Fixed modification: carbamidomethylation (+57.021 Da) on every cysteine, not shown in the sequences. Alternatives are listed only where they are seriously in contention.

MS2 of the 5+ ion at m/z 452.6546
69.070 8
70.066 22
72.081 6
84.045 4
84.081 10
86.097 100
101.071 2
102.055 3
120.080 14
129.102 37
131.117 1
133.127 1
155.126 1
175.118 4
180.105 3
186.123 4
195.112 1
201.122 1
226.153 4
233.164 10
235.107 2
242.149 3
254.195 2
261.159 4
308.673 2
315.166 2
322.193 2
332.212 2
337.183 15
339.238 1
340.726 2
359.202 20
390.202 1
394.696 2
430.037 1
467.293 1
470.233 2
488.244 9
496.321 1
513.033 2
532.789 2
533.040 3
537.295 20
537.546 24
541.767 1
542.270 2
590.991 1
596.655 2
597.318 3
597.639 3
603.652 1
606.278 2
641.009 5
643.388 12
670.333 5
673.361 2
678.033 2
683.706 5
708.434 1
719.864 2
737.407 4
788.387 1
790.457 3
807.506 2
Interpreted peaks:
y1	175.118
y3	359.202
y3^2+	180.105
y4	488.244
y5^2+	308.673
y6	673.361
y6^2+	337.183
y7	788.387
y7^2+	394.696
y9^2+	541.767
y11^2+	670.333
y12^2+	719.864
y16^3+	641.009
y17^3+	683.706
y18^5+	430.037
b3	339.238
b6	708.434
y4-18	470.233
internal-GK	186.123
internal-PK	226.153
internal-IQ	242.149
internal-GKE	315.166
internal-PKIQ	467.293
immonium P	70.066
immonium V	72.081
immonium E-18	84.045
immonium K-17	84.081
immonium L/I	86.097
immonium Q	101.071
immonium E	102.055
immonium F	120.080
y9^2+ isotope	542.270
Match: IPKIQQLVKEFFN(deam)GKEPSR
Conf.: confident
PTMs: deamidation on N13
Molecular formula: C104H167N27O29
Monoisotopic mass: 2258.2423 Da
Precursor mass error: -2.5 ppm
Backbone bonds with an ion: 13 of 18
Order not shown by the fragments: I4-Q6, K9-E10, P17-S18

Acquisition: organism=Homo sapiens. Recorded for this sample: strain: U2OS; material: cells; method: SILAC labelling, Q Exactive. The digesting enzyme was trypsin. Fragmentation used: HCD.